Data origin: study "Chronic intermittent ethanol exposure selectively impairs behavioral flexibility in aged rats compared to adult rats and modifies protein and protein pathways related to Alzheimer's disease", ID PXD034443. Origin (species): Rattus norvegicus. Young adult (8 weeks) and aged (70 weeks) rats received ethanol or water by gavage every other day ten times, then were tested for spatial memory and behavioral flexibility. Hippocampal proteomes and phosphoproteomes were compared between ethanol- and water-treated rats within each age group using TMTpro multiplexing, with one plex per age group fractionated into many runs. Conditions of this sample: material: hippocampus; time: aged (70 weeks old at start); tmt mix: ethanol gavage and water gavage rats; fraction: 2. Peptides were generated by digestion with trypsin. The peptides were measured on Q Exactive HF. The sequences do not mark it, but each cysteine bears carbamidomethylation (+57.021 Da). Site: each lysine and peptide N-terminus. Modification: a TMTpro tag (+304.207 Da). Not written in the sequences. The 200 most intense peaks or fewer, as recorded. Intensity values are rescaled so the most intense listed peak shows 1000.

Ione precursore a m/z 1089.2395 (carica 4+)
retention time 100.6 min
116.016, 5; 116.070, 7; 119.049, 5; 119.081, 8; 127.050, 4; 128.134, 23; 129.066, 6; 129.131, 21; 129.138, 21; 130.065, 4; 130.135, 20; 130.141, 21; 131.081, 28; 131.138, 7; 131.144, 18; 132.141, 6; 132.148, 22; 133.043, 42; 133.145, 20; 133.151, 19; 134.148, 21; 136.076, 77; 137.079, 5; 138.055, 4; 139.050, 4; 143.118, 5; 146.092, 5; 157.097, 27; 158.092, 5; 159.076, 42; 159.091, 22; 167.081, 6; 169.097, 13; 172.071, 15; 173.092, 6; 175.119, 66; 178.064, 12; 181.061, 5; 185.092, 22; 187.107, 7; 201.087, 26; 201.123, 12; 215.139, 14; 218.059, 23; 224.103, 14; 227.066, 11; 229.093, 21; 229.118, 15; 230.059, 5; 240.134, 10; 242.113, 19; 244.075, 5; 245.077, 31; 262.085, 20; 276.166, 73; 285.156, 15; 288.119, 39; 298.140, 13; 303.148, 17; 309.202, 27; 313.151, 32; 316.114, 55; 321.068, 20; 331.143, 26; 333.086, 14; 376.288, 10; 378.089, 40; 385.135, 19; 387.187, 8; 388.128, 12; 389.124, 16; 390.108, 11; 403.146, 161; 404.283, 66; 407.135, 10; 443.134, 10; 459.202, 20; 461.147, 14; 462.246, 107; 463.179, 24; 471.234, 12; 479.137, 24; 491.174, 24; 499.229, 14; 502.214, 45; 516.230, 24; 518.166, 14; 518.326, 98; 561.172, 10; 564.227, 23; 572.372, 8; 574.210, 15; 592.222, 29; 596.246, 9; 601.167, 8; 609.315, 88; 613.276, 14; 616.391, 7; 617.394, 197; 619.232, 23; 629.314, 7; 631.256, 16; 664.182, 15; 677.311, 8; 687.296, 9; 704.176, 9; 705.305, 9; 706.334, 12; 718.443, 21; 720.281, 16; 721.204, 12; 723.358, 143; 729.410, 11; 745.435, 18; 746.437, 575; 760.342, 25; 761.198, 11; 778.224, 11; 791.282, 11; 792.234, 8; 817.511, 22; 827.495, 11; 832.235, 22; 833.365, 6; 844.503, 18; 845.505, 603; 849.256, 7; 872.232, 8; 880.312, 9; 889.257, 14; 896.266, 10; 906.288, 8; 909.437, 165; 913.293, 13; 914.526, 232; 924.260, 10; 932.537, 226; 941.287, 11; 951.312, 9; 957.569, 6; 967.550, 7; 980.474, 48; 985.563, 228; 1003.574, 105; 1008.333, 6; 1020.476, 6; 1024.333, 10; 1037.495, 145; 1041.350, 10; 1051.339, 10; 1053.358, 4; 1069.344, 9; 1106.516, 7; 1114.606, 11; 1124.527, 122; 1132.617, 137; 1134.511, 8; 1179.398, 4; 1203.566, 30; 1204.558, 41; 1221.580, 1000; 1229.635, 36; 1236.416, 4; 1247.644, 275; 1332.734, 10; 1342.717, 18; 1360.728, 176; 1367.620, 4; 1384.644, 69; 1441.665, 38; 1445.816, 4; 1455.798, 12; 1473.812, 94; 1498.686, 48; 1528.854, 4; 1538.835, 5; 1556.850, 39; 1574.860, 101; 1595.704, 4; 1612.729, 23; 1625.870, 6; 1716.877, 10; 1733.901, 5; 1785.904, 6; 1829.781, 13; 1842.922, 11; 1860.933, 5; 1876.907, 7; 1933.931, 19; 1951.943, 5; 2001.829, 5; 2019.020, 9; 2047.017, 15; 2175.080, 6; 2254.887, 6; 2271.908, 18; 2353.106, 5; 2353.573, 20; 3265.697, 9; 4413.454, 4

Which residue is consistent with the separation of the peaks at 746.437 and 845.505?
With a residue mass of 99.068, valine (V) matches the gap of 99.068.

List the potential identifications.
* VNVEVSAEDLLTCCGIQCGDGCNGGYPSGAWNFWTR (99%)

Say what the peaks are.
128.134 = tag reporter, 129.066 = internal GA, 129.131 = tag reporter, 129.138 = tag reporter, 130.135 = tag reporter, 130.141 = tag reporter, 131.081 = internal SA-CO, 131.138 = tag reporter, 131.144 = tag reporter, 132.141 = tag reporter, 132.148 = tag reporter, 133.043 = imm(C(cam)), 133.145 = tag reporter, 133.151 = tag reporter, 134.148 = tag reporter, 136.076 = imm(Y), 137.079 = imm(Y) iso1, 157.097 = internal PS-CO, 158.092 = y1-NH3, 159.076 = internal SA, 159.091 = imm(W), 167.081 = internal PS-H2O, 169.097 = internal VS-H2O, 172.071 = internal NG, 173.092 = internal AE-CO, 175.119 = y1, 185.092 = internal PS, 187.107 = internal VS, 201.087 = internal AE, 201.123 = internal VE-CO, 215.139 = internal LT, 218.059 = internal CG, 224.103 = internal PSG-H2O, 227.066 = internal ED-H2O, 229.093 = internal NGG, 229.118 = internal VE, 242.113 = internal PSG, 244.075 = internal TC-H2O, 245.077 = internal ED, 262.085 = internal TC, 276.166 = y2, 288.119 = internal SAE, 313.151 = internal PSGA, 316.114 = internal AED, 321.068 = internal CC, 331.143 = internal CGI, 333.086 = internal CGD, 376.288 = a1, 378.089 = internal CCG, 387.187 = internal EVSA, 389.124 = internal GCNG, 390.108 = internal CGDG, 403.146 = internal SAED, 404.283 = b1, 459.202 = internal CGIQ, 461.147 = internal QCGD, 462.246 = y3, 479.137 = internal TCCG, 491.174 = internal CCGI, 499.229 = internal PSGAW, 518.326 = b2, 609.315 = y4, 613.276 = internal PSGAWN, 617.394 = b3, 706.334 = y5-NH3, 718.443 = a4, 723.358 = y5, 729.410 = b4-NH3, 746.437 = b4, 817.511 = a5, 827.495 = b5-H2O, 845.505 = b5, 909.437 = y6, 914.526 = b6-H2O, 932.537 = b6, 980.474 = y7, 985.563 = b7-H2O, 1003.574 = b7, 1020.476 = y8-NH3, 1037.495 = y8, 1106.516 = y9-H2O, 1114.606 = b8-H2O, 1124.527 = y9, 1132.617 = b8, 1203.566 = y10-H2O, 1204.558 = y10-NH3, 1221.580 = y10, 1229.635 = b9-H2O, 1247.644 = b9, 1332.734 = a10, 1342.717 = b10-H2O, 1360.728 = b10, 1367.620 = y11-NH3, 1384.644 = y11, 1441.665 = y12, 1445.816 = a11, 1455.798 = b11-H2O, 1473.812 = b11, 1498.686 = y13, 1556.850 = b12-H2O, 1574.860 = b12, 1595.704 = y14-NH3, 1612.729 = y14, 1716.877 = b13-H2O, 1829.781 = y16, 1876.907 = b14-H2O, 1933.931 = b15-H2O, 1951.943 = b15, 2001.829 = y18, 2047.017 = b16-H2O, 2175.080 = b17-H2O, 2271.908 = y20-H2O, 2353.106 = b18

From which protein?
Cathepsin B (Ctsb, P00787), residues 129 to 164 (not unique: other genes encoding it, 1).